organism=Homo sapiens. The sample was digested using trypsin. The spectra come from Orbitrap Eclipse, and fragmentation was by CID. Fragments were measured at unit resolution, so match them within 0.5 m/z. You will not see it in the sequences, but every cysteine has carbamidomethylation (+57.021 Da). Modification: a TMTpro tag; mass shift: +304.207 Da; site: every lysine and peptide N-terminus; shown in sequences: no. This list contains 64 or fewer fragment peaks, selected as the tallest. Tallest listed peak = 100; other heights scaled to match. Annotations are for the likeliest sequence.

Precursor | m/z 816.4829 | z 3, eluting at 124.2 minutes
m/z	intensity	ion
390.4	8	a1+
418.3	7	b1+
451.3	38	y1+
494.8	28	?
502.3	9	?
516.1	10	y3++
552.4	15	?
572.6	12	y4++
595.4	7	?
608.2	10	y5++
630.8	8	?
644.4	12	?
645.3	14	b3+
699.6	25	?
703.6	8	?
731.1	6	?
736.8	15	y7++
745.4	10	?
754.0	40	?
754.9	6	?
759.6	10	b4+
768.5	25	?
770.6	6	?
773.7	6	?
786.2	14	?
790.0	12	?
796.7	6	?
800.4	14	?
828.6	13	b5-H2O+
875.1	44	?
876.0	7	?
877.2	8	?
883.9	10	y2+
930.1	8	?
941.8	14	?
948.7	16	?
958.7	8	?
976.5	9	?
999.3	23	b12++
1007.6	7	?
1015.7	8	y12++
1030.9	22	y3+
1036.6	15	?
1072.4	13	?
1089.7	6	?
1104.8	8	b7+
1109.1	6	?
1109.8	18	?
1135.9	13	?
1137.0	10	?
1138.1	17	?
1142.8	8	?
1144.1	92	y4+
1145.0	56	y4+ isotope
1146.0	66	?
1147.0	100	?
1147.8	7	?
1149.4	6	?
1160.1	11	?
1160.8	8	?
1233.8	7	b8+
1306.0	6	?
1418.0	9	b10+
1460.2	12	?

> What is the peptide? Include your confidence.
{"INLNSEEEALFKK": 0.99}

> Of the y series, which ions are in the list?
y1, y2, y3, y4, y5, y7 and y12.

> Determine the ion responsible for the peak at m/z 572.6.
Assignment for m/z 572.6: y4++, i.e. the last 4 residues (LFKK), charge 2+.

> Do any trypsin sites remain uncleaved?
Yes; the enzyme missed 1, after K12.